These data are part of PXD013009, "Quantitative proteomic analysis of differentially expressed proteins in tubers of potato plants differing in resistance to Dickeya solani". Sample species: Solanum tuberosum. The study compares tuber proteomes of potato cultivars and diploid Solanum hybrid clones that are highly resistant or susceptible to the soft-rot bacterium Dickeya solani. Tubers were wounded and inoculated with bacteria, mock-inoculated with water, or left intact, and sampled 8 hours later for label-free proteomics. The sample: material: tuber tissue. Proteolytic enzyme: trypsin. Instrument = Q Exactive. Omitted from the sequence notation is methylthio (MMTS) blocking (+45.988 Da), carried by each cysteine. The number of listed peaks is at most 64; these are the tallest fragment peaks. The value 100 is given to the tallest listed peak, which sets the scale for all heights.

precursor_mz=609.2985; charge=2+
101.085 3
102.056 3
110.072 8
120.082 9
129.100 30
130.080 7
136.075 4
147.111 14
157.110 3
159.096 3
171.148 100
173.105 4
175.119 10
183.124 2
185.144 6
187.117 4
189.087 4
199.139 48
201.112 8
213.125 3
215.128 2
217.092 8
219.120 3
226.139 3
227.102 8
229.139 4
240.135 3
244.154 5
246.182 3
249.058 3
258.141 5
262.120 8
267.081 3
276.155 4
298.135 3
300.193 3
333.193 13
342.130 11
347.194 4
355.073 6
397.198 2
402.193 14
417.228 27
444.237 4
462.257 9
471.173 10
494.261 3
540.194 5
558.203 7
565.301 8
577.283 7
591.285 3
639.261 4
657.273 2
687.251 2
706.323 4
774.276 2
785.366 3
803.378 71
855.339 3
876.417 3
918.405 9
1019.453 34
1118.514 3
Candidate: VVTDPEDESVK (confidence 99%)
Elemental formula: C51H84N12O22 | Precursor mass error: +0.1 ppm | Species: Solanum tuberosum | Neutral mass: 1216.582 Da | Residues whose order the peaks leave open: E8-S9
Ions assigned: 147.111 [y1 +K], 246.182 [y2 +V], 462.257 [y4 +ES], 577.283 [y5 +D], 706.323 [y6 +E], 803.378 [y7 +P], 402.193 [y7²⁺], 918.405 [y8 +D], 1019.453 [y9 +T], 1118.514 [y10 +V], 300.193 [b3 +VVT], 785.366 [y7-H2O], 494.261 [b5-H2O], 171.148 [a2], 227.102 [int PE], 342.130 [int DPE], 471.173 [int PEDE], 558.203 [int PEDES], 657.273 [int PEDESV], 102.056 [imm E]